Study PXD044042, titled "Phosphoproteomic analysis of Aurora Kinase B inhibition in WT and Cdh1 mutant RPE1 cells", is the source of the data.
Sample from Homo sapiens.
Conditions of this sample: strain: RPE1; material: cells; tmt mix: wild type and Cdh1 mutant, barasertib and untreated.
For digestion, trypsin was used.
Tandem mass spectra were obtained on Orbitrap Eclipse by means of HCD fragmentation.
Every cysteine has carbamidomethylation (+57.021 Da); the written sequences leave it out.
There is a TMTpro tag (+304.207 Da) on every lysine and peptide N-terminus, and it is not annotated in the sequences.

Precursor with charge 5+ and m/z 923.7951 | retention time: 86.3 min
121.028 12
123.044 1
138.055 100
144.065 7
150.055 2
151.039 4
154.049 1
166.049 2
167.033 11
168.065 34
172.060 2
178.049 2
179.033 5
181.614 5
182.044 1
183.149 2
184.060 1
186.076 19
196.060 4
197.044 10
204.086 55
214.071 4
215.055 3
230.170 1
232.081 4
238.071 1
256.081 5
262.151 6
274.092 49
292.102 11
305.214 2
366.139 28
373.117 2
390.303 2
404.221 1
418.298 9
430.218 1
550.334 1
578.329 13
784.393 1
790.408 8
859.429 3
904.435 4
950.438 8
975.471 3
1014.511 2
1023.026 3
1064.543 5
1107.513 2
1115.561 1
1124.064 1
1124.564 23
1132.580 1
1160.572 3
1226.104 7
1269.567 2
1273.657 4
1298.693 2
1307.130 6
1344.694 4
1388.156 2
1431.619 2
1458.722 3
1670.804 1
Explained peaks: 138.055 ox HexNAc fragment | 204.086 ox HexNAc | 274.092 ox NeuAc-H2O | 168.065 ox HexNAc-2H2O | 366.139 ox HexHexNAc | 1124.564 Y1²⁺ | 186.076 ox HexNAc-H2O | 578.329 b2 | 292.102 ox NeuAc | 418.298 b1 | 950.438 b5 | 790.408 b4 | 1226.104 Y2²⁺ | 144.065 ox HexNAc fragment | 1307.130 Y3²⁺ | 262.151 y2 | 1344.694 b9 | 1273.657 b8 | 1160.572 b7 | 1023.026 Y0²⁺ | 1388.156 Y4²⁺ | 390.303 a1 | 373.117 int. CPD | 305.214 tag ion | 550.334 a2 | 1132.580 a7
Peptide candidates:
#1 LCPDCPLLAPLN(HexNAc5Hex6NeuAc2)DSR (probable, 90%)
Calculated mass: 4613.9453 Da; Precursor mass error: -1.3 ppm; Backbone bonds with an ion: 8 of 14; From protein: Alpha-2-HS-glycoprotein (AHSG, P12763); Protein's organism: Bos taurus